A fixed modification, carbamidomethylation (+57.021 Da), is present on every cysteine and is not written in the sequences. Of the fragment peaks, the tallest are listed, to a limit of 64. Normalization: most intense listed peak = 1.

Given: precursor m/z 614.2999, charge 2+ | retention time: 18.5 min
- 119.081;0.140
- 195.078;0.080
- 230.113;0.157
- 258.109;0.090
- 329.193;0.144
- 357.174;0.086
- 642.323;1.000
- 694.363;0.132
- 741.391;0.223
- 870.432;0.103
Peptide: TQQEVPSEPGR (prob. 0.99)
Mods: none
Matched intensity: 80%
From protein: Integrin beta (ITGB4, A0A8C0M6I2)
Residues: 1216-1226
Taxon: Canis lupus
Observed mass: 1226.585 Da
Order not shown by the fragments: T1-Q2, P6-E8, P9-R11
Matched peaks:
329.193  y3
642.323  y6
741.391  y7
870.432  y8
230.113  b2
258.109  internal QE

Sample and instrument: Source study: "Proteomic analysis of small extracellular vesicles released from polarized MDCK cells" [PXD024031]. The sample was prepared from Canis lupus familiaris. Experimental condition: strain: MDCK; material: small extracellular vesicles (100,000 g pellet) from conditioned medium; medium: culture medium without fetal bovine serum. The protease used was trypsin. The mass spectrometer used for acquisition was Q Exactive.